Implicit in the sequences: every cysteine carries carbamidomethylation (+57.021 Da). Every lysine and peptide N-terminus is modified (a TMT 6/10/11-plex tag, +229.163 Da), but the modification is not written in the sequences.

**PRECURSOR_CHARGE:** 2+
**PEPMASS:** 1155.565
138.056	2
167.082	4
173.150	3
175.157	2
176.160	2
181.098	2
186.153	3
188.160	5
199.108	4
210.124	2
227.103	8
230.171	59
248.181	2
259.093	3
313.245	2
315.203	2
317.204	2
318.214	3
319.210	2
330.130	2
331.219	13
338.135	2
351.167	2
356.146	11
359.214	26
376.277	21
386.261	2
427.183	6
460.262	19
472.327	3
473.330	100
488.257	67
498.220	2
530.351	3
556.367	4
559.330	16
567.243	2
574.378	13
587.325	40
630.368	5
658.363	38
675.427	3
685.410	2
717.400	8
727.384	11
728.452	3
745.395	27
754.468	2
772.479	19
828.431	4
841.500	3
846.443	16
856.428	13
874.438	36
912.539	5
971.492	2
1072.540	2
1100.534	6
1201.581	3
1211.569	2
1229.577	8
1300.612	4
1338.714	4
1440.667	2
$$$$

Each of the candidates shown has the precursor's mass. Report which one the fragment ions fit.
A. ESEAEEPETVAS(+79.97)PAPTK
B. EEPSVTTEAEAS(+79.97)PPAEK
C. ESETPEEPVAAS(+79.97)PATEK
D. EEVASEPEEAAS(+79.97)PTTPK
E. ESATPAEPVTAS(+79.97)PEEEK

EEVASEPEEAAS(+79.97)PTTPK, listed as D.

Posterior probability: 0.99
Annotated peaks:
m/z 181.10: internal PT-H2O
m/z 199.11: internal PT
m/z 227.10: internal EP
m/z 230.17: intact tag
m/z 259.09: internal EE
m/z 330.13: internal EEA
m/z 331.22: a1
m/z 338.14: internal EPE-H2O
m/z 356.15: internal EPE
m/z 359.21: b1
m/z 376.28: y1
m/z 427.18: internal PEEA
m/z 460.26: a2
m/z 473.33: y2
m/z 488.26: b2
m/z 498.22: internal PEEAA
m/z 556.37: y3-H2O
m/z 559.33: a3
m/z 574.38: y3
m/z 587.33: b3
m/z 630.37: a4
m/z 658.36: b4
m/z 675.43: y4
m/z 717.40: a5
m/z 727.38: b5-H2O
m/z 745.40: b5
m/z 754.47: y5-H2O
m/z 772.48: y5
m/z 841.50: y6-H3PO4
m/z 846.44: a6
m/z 856.43: b6-H2O
m/z 874.44: b6
m/z 912.54: y7-H3PO4
m/z 971.49: b7
m/z 1072.54: a8
m/z 1100.53: b8
m/z 1201.58: a9
m/z 1211.57: b9-H2O
m/z 1229.58: b9
m/z 1300.61: b10
m/z 1338.71: y11-H3PO4
m/z 1440.67: b12-H3PO4